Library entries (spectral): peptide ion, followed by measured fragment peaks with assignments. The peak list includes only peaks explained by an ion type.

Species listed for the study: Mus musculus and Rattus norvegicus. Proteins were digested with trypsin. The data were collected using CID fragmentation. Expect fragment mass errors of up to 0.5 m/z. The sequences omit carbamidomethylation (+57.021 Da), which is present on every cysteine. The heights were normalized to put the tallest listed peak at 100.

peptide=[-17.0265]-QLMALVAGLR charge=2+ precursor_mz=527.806
880.58 ... 10.1 <b9>
767.52 ... 4.1 <b8>
710.35 ... 37.5 <b7>
699.50 ... 6.9 <y7>
639.33 ... 59.9 <b6>
628.44 ... 36.0 <y6>
540.16 ... 42.8 <b5>
427.15 ... 51.3 <b4>
416.23 ... 100.0 <y4>
356.10 ... 31.1 <b3>
345.21 ... 41.1 <y3>
175.04 ... 5.6 <y1>
Conf.: almost certain, 99%